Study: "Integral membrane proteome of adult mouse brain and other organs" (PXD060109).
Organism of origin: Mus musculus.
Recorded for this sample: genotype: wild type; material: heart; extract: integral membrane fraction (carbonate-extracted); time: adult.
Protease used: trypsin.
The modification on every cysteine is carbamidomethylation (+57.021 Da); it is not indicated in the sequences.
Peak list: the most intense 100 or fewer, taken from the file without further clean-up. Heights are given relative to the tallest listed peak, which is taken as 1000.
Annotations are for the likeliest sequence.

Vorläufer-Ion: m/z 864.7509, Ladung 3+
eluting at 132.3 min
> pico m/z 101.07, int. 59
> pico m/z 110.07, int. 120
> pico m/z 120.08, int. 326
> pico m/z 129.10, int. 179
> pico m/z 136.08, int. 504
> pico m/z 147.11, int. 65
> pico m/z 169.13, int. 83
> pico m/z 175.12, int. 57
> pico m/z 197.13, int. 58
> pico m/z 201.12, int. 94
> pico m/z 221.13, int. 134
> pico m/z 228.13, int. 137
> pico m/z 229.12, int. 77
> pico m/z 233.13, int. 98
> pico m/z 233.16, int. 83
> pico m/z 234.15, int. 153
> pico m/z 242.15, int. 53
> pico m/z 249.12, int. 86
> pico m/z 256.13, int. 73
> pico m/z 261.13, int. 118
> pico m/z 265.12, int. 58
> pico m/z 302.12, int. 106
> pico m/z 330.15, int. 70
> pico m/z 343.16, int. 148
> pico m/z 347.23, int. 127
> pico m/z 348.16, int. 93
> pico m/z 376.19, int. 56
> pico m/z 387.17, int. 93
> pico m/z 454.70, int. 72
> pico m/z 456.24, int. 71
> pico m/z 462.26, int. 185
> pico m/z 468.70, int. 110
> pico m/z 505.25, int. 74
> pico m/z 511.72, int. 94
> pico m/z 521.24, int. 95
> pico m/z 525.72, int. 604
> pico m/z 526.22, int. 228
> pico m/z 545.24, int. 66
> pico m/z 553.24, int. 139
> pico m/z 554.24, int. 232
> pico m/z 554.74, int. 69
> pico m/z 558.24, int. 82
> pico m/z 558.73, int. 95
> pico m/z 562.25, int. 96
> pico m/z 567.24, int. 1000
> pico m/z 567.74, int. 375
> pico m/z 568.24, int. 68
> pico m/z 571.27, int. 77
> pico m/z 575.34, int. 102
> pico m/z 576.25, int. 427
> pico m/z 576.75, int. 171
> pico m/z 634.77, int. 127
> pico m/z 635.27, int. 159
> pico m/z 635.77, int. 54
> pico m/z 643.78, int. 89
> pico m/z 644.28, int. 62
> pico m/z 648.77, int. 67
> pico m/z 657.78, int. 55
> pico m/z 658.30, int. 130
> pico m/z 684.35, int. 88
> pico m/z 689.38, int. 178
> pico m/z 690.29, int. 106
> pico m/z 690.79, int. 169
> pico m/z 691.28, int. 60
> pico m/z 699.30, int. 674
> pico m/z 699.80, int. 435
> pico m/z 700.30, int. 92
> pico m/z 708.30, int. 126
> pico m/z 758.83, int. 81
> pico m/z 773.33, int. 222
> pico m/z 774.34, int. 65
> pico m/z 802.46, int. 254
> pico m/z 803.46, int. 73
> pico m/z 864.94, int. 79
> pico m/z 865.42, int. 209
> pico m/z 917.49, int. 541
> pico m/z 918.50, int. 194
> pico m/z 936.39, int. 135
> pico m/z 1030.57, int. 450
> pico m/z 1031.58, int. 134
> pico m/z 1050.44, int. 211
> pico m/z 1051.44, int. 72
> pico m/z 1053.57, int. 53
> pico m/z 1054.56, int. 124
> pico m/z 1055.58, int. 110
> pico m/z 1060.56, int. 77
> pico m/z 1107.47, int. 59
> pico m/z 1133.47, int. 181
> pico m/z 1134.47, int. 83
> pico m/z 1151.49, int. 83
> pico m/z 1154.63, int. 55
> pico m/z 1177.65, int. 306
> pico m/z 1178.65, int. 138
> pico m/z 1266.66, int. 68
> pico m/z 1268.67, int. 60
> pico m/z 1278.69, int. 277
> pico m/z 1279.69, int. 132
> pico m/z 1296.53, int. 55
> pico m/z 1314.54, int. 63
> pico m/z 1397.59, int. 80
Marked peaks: 147.11 y1; 234.15 y2; 347.23 y3; 462.26 y4; 575.34 y5; 689.38 y6; 802.46 y7; 917.49 y8; 1030.57 y9; 1177.65 y10; 1278.69 y11; 256.13 b2; 521.24 b4; 261.13 b4^2; 658.30 b5; 773.33 b6; 387.17 b6^2; 936.39 b7; 468.70 b7^2; 1050.44 b8; 525.72 b8^2; 1151.49 b9; 576.25 b9^2; 1314.54 b10; 657.78 b10^2; 708.30 b11^2; 129.10 y1-H2O; 1133.47 b9-H2O; 567.24 b9-H2O^2; 1296.53 b10-H2O; 648.77 b10-H2O^2; 1397.59 b11-H2O; 699.30 b11-H2O^2; 228.13 a2; 201.12 LS internal; 221.13 TF-CO internal; 229.12 LD internal; 242.15 LQ internal; 249.12 TF internal; 265.12 TY internal; 343.16 DLN internal; 376.19 FLD internal; 456.24 LDLN internal; 101.07 imm. Q; 110.07 imm. H; 120.08 imm. F; 136.08 imm. Y; 526.22 b8^2 13C; 567.74 b9-H2O^2 13C; 568.24 b9-H2O^2 13C2; 576.75 b9^2 13C; 699.80 b11-H2O^2 13C; 700.30 b11-H2O^2 13C2; 803.46 y7 13C; 918.50 y8 13C; 1031.58 y9 13C; 1051.44 b8 13C; 1134.47 b9-H2O 13C; 1178.65 y10 13C; 1279.69 y11 13C
Matches:
1. [+27.9949]-NLQHHDYNTYTFLDLNLDLSK (likely)
Observed mass: 2591.231 Da